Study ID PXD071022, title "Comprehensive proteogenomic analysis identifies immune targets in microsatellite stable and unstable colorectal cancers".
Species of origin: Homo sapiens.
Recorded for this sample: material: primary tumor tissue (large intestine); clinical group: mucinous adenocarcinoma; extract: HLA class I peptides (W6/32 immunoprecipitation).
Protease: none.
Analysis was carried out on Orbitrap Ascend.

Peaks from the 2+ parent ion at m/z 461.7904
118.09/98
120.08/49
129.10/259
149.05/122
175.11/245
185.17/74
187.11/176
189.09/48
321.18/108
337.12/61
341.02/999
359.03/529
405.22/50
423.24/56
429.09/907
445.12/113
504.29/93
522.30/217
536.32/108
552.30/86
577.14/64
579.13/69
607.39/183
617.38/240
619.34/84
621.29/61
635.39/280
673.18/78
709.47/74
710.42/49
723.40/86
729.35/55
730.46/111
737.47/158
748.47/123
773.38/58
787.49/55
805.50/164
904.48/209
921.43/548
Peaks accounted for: y1 at 118.09, y2 at 175.11, a2 at 185.17, int(LAHT) at 423.24, b5-18 at 504.29, b5 at 522.30, a6 at 607.39, b6-18 at 617.38, b6 at 635.39, y7 at 710.42, b7-18 at 730.46, b7 at 748.47, b8-18 at 787.49, b8 at 805.50
Top hit: VLAHTILGV (98%)
Modifications: none; Theoretical neutral mass: 921.5648 Da; Explained intensity: 28%; Cleavages seen: 5 of 8; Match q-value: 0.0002; Protein: Ufm1-specific protease 2 (UFSP2, Q9NUQ7); Taxon: Homo sapiens; Order not fixed by the main ion series: V1-L2, A3-T5